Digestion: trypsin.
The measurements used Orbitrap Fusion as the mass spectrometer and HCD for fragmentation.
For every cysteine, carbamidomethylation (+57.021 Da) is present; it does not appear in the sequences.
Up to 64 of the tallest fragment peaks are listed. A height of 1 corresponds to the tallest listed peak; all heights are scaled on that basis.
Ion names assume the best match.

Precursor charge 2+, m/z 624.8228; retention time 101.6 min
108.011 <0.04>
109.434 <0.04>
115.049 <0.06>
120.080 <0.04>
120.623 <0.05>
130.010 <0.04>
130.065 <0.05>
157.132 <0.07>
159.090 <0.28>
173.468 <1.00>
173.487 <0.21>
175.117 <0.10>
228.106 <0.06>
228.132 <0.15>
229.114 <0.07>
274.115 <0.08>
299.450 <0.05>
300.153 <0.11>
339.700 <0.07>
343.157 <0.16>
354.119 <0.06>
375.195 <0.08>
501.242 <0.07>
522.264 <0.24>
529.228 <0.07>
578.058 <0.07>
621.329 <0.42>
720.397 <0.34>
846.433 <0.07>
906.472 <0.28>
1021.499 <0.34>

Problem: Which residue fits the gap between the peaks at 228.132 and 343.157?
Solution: Here the gap is 115.025, a match for aspartate (D) with its residue mass of 115.027.

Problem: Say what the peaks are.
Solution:
175.117	y1
375.195	y3
522.264	y4
621.329	y5
720.397	y6
906.472	y7
1021.499	y8
115.049	b1
228.132	b2
343.157	b3
229.114	int(ID)
120.080	imm F
159.090	imm W

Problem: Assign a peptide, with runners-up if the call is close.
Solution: {"(carb)-AIDWVVFAER": "85%", "anything else": "15%"}